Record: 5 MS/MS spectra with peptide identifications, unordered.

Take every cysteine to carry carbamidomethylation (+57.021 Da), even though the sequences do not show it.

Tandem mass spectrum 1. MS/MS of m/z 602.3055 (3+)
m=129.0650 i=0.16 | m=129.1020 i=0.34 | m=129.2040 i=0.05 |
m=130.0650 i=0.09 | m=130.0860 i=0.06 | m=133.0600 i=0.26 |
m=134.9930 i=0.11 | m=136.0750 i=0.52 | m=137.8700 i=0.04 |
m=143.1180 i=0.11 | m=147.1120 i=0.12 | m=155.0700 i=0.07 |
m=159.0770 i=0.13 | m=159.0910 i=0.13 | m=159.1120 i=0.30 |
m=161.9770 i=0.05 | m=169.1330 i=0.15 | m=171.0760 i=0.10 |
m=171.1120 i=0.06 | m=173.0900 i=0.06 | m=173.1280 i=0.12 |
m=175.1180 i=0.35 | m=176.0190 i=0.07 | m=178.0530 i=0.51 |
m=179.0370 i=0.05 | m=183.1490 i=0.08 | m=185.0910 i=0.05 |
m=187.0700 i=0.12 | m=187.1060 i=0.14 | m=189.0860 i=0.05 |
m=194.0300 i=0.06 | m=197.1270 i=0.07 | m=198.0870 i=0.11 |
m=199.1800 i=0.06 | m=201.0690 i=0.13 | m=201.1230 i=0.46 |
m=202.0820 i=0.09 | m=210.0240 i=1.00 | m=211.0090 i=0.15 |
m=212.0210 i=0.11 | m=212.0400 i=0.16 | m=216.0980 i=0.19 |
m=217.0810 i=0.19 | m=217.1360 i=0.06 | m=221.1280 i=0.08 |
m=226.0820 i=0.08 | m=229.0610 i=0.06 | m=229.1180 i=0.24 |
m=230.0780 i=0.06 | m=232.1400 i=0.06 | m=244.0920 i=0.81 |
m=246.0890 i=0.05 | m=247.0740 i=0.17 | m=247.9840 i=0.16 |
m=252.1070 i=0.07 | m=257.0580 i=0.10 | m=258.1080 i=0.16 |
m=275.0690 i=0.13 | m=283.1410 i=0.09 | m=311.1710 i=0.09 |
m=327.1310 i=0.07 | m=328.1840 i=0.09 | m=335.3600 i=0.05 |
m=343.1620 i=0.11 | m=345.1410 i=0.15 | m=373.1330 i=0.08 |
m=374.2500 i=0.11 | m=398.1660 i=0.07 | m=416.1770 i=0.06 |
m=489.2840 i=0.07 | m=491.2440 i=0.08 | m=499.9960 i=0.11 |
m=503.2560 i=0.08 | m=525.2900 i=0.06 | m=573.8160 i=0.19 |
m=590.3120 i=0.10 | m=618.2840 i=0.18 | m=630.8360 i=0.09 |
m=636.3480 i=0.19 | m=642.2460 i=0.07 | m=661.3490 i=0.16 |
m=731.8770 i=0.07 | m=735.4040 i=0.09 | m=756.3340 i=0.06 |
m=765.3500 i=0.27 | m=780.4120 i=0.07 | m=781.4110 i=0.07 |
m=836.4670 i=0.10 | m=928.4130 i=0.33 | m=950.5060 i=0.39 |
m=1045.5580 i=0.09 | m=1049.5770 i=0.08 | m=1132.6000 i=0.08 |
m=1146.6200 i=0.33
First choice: N(+0.98)QVAMNPVNTVFDAKR [90%] or NQ(+0.98)VAMNPVNTVFDAKR [10%]
Same sequence; the site is what is uncertain.
Assigned peaks for the first candidate: 175.1180 y1 | 216.0980 a2 | 226.0820 b2-H2O | 244.0920 b2 | 311.1710 internal-NPV | 343.1620 b3 | 374.2500 y3 | 489.2840 y4 | 525.2900 y9 2+ | 573.8160 y10 2+ | 630.8360 y11 2+ | 636.3480 y5 | 642.2460 b6-NH3 | 731.8770 y13 2+ | 735.4040 y6 | 756.3340 b7 | 781.4110 y14 2+ | 836.4670 y7 | 950.5060 y8 | 1049.5770 y9 | 1146.6200 y10

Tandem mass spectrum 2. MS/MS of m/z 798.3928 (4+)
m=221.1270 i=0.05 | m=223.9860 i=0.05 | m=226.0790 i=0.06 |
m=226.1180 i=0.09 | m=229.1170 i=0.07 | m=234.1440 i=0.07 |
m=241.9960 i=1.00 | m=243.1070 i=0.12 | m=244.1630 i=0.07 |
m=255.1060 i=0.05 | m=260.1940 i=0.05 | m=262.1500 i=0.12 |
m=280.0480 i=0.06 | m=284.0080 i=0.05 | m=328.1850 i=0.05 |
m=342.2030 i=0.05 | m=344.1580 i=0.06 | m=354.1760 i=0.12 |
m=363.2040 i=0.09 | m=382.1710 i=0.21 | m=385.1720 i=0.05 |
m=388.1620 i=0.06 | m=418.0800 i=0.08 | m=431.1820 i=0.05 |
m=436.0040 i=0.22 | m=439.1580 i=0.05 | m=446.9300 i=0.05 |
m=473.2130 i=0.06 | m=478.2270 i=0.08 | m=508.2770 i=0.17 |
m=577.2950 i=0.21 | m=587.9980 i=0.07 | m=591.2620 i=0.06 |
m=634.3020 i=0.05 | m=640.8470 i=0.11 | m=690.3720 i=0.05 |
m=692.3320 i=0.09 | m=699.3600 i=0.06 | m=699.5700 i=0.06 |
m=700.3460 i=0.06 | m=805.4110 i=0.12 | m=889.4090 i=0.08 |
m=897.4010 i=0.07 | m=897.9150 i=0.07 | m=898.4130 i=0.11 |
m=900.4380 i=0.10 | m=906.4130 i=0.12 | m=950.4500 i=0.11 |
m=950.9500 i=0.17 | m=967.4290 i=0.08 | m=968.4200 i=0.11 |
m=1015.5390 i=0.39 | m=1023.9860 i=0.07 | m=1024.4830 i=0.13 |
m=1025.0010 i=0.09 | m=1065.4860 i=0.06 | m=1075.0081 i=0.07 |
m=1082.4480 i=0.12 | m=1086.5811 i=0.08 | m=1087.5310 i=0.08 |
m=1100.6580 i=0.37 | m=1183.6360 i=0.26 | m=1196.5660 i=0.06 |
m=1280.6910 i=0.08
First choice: EVSEEGKTHHGKDYVDPPPAPLLDMGELK selected as M+2 [90%]
Assigned peaks: 229.1170 b2 | 260.1940 y2 | 342.2030 internal-LLD | 363.2040 internal-PPPA | 508.2770 y9 2+ | 577.2950 y5 | 640.8470 y12 2+ | 692.3320 y6 | 805.4110 y7 | 897.4010 b16-H2O 2+ | 906.4130 b16 2+ | 1015.5390 y9 | 1086.5811 y10 | 1183.6360 y11 | 1280.6910 y12

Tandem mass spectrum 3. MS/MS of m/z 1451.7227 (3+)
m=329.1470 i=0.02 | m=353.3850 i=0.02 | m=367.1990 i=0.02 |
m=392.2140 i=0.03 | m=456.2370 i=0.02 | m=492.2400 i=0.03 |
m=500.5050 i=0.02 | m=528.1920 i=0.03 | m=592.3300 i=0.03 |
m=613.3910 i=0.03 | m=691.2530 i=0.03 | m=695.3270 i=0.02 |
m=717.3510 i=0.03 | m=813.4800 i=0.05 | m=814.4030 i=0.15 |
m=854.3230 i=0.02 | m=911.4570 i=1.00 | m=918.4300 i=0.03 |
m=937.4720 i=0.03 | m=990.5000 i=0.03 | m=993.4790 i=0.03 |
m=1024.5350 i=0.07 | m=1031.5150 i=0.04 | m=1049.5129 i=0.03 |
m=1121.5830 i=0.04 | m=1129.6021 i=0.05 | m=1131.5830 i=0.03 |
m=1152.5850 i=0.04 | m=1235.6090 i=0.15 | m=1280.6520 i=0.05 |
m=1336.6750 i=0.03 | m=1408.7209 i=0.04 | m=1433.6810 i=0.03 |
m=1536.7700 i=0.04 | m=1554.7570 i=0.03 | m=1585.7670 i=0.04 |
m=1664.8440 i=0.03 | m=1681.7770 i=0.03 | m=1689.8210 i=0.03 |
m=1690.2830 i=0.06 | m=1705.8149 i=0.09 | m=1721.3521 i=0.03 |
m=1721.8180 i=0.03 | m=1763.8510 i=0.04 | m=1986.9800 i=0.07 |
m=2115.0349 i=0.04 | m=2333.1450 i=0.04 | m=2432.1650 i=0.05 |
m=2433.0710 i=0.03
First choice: VSPEDAYRLGFPGTTNPAIQSMVQQQQQQQLPPPQSETR selected as M+1 [98%]
Assigned peaks: 456.2370 y8 2+ | 492.2400 y4 | 717.3510 y6 | 814.4030 y7 | 911.4570 y8 | 918.4300 b8 | 937.4720 b18 2+ | 1024.5350 y9 | 1031.5150 b9 | 1049.5129 b20-NH3 2+ | 1152.5850 y10 | 1235.6090 b11 | 1280.6520 y11 | 1408.7209 y12 | 1536.7700 y13 | 1664.8440 y14 | 1705.8149 b16 | 1721.3521 b31 2+ | 1986.9800 b19 | 2115.0349 b20 | 2333.1450 b22 | 2432.1650 b23

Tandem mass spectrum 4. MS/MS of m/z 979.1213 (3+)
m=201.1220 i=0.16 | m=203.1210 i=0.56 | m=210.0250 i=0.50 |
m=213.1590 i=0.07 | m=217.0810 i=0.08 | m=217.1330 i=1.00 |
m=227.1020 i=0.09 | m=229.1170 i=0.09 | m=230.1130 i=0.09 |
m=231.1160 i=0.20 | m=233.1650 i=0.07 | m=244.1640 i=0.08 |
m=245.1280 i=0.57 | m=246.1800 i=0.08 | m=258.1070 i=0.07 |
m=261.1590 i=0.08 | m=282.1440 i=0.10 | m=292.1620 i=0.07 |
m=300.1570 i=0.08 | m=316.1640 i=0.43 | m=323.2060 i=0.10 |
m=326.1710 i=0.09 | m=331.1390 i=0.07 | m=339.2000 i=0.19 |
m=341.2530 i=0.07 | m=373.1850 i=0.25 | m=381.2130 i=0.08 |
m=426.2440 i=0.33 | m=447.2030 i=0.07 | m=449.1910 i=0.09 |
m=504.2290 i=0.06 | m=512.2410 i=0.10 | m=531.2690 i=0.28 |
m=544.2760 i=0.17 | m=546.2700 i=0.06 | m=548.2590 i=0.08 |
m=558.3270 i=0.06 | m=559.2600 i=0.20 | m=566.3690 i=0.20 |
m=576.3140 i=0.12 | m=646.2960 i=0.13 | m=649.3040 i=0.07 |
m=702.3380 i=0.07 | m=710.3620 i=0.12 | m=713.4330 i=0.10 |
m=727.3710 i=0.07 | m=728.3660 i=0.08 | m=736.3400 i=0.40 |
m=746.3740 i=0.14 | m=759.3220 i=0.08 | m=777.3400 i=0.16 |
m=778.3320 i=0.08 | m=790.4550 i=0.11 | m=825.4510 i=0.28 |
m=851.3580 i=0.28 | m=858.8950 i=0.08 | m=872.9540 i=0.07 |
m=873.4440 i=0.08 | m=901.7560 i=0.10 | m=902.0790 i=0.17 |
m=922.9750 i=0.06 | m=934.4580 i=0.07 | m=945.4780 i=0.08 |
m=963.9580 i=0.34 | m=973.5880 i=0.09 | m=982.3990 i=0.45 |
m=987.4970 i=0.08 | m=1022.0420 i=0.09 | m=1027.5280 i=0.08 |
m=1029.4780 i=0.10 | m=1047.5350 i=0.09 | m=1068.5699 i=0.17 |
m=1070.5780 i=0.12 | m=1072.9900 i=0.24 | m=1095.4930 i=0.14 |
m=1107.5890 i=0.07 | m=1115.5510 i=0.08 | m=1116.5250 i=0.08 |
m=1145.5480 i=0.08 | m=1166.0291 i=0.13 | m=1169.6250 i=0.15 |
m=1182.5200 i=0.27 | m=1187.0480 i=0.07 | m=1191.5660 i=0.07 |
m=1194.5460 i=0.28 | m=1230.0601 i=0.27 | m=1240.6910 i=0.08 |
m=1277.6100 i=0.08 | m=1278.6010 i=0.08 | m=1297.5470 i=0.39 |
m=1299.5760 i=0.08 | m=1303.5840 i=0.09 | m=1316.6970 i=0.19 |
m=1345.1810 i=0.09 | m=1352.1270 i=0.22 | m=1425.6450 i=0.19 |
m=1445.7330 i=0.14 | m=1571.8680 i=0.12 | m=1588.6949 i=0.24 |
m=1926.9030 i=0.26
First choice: MVPFAGWSMPIQYKDSIMDSTVNCR selected as M+2 [99%]
Assigned peaks: 203.1210 a2 | 231.1160 b2 | 316.1640 internal-PFA | 331.1390 internal-GWS | 339.2000 internal-PIQ | 373.1850 internal-PFAG | 449.1910 y3 | 546.2700 b5 | 548.2590 y4 | 646.2960 internal-PFAGWS | 649.3040 y5 | 736.3400 y6 | 851.3580 y7 | 858.8950 y14 2+ | 963.9580 y16 2+ | 982.3990 y8 | 1029.4780 y17 2+ | 1072.9900 y18 2+ | 1095.4930 y9 | 1166.0291 y19 2+ | 1182.5200 y10 | 1194.5460 y20 2+ | 1230.0601 y21 2+ | 1297.5470 y11 | 1303.5840 y22 2+ | 1352.1270 y23 2+ | 1425.6450 y12 | 1588.6949 y13 | 1926.9030 y16

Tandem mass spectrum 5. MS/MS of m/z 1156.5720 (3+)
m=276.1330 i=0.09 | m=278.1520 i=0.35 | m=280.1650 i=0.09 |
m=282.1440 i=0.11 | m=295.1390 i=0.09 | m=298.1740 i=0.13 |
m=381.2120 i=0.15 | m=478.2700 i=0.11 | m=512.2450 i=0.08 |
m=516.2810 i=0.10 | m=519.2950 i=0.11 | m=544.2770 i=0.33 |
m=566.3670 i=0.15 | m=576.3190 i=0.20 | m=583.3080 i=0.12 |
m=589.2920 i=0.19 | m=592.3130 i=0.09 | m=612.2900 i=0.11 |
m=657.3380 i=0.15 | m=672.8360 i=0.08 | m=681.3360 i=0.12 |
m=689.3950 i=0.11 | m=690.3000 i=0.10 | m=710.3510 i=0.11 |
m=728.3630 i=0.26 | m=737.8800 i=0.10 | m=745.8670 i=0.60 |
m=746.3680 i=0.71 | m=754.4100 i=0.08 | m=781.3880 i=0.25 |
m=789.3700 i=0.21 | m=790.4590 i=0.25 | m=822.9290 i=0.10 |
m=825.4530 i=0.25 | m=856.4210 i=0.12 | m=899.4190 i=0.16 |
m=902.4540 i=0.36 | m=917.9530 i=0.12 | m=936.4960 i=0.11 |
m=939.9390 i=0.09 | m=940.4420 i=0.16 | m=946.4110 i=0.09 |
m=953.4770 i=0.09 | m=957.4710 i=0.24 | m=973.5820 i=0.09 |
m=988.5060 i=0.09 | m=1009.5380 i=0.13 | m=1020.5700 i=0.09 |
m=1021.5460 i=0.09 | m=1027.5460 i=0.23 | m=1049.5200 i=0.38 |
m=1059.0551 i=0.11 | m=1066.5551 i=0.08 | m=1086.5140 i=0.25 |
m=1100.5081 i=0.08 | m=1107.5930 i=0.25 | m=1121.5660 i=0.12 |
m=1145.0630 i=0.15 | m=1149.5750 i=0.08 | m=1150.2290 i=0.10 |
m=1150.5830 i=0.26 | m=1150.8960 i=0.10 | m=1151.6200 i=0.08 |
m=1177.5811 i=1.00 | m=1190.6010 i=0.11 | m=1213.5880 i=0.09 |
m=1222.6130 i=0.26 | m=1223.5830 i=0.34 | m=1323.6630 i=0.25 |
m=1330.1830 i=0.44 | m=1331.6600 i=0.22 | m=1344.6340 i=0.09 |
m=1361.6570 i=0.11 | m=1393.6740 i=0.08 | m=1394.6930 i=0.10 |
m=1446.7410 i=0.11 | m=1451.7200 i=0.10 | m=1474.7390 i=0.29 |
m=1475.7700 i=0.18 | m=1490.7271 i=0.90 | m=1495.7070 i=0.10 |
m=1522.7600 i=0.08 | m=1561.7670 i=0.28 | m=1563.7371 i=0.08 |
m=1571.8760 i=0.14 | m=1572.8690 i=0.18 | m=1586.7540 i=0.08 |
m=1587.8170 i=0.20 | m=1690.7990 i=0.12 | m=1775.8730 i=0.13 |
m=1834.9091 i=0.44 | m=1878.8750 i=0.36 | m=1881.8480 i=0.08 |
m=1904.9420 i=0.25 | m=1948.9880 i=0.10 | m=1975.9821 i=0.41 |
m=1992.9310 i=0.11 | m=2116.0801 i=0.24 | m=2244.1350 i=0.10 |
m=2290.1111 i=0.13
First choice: FRCPEVLFQPSLIGMEAPGIHETTYNSIMK selected as M+2 [99%]
Assigned peaks: 276.1330 internal-FQ | 278.1520 y2 | 280.1650 internal-PSL-H2O | 298.1740 internal-PSL | 478.2700 y4 | 589.2920 b9 2+ | 592.3130 y5 | 612.2900 y10 2+ | 681.3360 b11 2+ | 690.3000 b5 | 737.8800 b12 2+ | 745.8670 y13 2+ | 746.3680 y13 2+ 13C | 781.3880 y14 2+ | 789.3700 b6 | 822.9290 b14 2+ | 856.4210 y7 | 902.4540 b7 | 939.9390 y17 2+ | 940.4420 y8-NH3 | 957.4710 y8 | 1049.5200 b8 | 1086.5140 y9 | 1145.0630 y21 2+ | 1150.2290 precursor-NH3 3+ | 1177.5811 b9 | 1190.6010 b21 2+ | 1223.5830 y10 | 1344.6340 b11-NH3 | 1361.6570 b11 | 1393.6740 y12 | 1474.7390 b12 | 1490.7271 y13 | 1561.7670 y14 | 1587.8170 b13 | 1690.7990 y15 | 1775.8730 b15 | 1878.8750 y17 | 1904.9420 b16 | 1975.9821 b17

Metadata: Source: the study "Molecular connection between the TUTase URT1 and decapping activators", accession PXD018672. Sample from Arabidopsis thaliana. Digestion was done with trypsin.